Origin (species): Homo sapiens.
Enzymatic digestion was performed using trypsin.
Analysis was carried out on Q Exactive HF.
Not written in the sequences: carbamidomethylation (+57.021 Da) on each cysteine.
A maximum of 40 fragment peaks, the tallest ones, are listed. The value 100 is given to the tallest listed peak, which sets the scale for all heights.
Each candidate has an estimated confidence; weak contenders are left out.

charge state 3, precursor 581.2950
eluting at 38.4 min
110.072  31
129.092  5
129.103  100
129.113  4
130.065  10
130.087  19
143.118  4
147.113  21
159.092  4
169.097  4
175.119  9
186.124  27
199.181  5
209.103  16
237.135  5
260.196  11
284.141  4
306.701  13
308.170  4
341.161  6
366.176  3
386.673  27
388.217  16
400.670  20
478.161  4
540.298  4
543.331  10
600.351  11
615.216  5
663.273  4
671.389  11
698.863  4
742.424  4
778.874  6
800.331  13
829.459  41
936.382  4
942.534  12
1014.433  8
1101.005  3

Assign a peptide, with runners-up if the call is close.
{"GKCTTDHISAAGPWLK": "99%"}

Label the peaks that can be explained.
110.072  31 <immonium H>
129.092  5 <?>
129.103  100 <y1-H2O>
129.113  4 <?>
130.065  10 <?>
130.087  19 <y1-NH3>
143.118  4 <?>
147.113  21 <y1>
159.092  4 <immonium W>
169.097  4 <b2-NH3>
175.119  9 <?>
186.124  27 <b2>
199.181  5 <?>
209.103  16 <?>
237.135  5 <?>
260.196  11 <y2>
284.141  4 <int PW>
306.701  13 <?>
308.170  4 <?>
341.161  6 <int GPW>
366.176  3 <int DHI>
386.673  27 <?>
388.217  16 <?>
400.670  20 <b7 2+>
478.161  4 <int CTTD>
540.298  4 <y10 2+>
543.331  10 <y4>
600.351  11 <y5>
615.216  5 <?>
663.273  4 <b6>
671.389  11 <y6>
698.863  4 <y13 2+>
742.424  4 <y7>
778.874  6 <y14 2+>
800.331  13 <b7>
829.459  41 <y8>
936.382  4 <?>
942.534  12 <y9>
1014.433  8 <?>
1101.005  3 <?>

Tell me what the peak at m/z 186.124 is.
The annotation at m/z 186.124 is b2, which stands for the first 2 residues (GK), charge 1+.

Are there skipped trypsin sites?
1 missed, following K2.

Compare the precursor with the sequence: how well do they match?
Taking 581.2945 as the calculated m/z, the error equals +0.8 ppm.